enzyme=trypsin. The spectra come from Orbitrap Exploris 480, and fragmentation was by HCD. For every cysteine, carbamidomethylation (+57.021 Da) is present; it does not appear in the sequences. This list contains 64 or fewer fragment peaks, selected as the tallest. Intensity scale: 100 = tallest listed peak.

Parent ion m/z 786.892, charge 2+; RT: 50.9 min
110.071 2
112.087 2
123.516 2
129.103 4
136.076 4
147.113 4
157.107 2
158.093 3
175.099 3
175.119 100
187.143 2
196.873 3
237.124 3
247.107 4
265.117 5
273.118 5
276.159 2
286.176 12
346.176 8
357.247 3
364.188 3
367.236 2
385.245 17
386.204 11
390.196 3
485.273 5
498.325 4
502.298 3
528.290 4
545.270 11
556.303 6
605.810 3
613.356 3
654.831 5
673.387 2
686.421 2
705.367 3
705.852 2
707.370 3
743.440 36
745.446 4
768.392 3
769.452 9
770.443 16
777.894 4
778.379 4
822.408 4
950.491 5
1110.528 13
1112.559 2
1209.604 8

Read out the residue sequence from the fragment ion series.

With m/z 786.892 and charge 2+, the precursor has a neutral mass of 1571.769 Da.

The y-ion series, read from the C-terminus, with a start of 19.018 (water plus a proton):
y1 147.113: +128.095 = K
y2 276.159: +129.046 = E
y3 390.196: +114.037 = N
y? 707.370: +317.174 = residues not identified by this step
y? 822.408: +115.038 = D
y? 950.491: +128.083 = K
y? 1110.528: +160.037 = C(+57.02)
y? 1209.604: +99.076 = V
From: last y ion; to: whole peptide (MH+); difference: 363.17 = residues not identified by this step

b series, read from the N-terminus, beginning at a proton (1.007):
b2 265.117: +264.110 = a gap consistent with T + Y
b3 364.188: +99.071 = V

These singly charged ions give only part of the sequence: [264.110]VVCKD[317.174]NEK.

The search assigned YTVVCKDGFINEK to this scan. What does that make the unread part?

264.110 Da is YT, whose residues add up to 264.111.
317.174 Da is GFI, whose residues add up to 317.174.
Whole peptide: calculated 1571.765 Da, measured 1571.769.

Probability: 0.99
Peak labels: 129.103 = y1-H2O, 136.076 = Imm-Y, 147.113 = y1, 237.124 = a2, 247.107 = b2-H2O, 265.117 = b2, 276.159 = y2, 346.176 = b3-H2O, 364.188 = b3, 390.196 = y3, 485.273 = y4-H2O, 654.831 = y11^2, 705.367 = y12^2, 707.370 = y6, 777.894 = precursor-H2O^2, 778.379 = precursor-NH3^2, 822.408 = y7, 950.491 = y8, 1110.528 = y9, 1209.604 = y10